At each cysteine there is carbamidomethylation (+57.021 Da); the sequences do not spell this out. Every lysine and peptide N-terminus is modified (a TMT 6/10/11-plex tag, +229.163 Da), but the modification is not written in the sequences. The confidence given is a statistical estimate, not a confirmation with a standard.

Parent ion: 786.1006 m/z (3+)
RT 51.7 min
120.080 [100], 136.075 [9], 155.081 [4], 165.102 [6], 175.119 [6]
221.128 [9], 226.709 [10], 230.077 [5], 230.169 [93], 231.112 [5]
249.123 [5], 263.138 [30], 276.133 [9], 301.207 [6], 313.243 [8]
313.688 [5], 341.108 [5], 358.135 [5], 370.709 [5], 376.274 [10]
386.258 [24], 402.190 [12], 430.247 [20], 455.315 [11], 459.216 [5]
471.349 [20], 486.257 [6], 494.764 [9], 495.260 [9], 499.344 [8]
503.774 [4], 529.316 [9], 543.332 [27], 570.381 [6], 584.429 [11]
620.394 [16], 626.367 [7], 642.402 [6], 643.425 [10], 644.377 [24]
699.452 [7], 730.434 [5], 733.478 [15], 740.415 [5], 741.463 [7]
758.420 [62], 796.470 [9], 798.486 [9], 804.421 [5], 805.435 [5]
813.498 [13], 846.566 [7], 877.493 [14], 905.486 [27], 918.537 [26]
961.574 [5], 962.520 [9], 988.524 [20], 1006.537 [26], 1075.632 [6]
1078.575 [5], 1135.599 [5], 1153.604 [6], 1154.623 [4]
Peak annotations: 120.080 [Imm-F]; 230.169 [intact tag]; 758.420 [b5]; 263.138 [y2]; 905.486 [b6]; 543.332 [b3]; 1006.537 [b7]; 644.377 [b4]; 988.524 [b7-H2O]; 471.349 [internal-LK]; 430.247 [b2]; 620.394 [y3]; 733.478 [y4]; 877.493 [a6]; 584.429 [internal-ILK]; 455.315 [internal-KP]; 221.128 [internal-FT-CO]; 276.133 [internal-FQ]; 529.316 [y7-H2O++]; 699.452 [internal-DILK]; 626.367 [b4-H2O]; 846.566 [y5]; 301.207 [b1]; 1153.604 [b8]; 1075.632 [y7]; 740.415 [b5-H2O]; 1135.599 [b8-H2O]; 358.135 [internal-QND]; 230.077 [internal-ND]; 249.123 [internal-FT]; 730.434 [a5]; 231.112 [internal-FT-H2O]; 1154.623 [b8 iso1]
First choice: AELTNFTFQNDILKPF
Match probability: 0.99
Elemental formula: C105[13C]8H172N22[15N]2O30
Precursor mass error: -3.4 ppm
Matched intensity: 70%
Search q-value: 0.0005
Measured neutral mass: 2355.280 Da
Stretches of unproven order: N10-D11, P15-F16

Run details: Sample origin: Arabidopsis thaliana. Experimental condition: material: whole seedlings. Protease used: trypsin. Acquired on Q Exactive with HCD.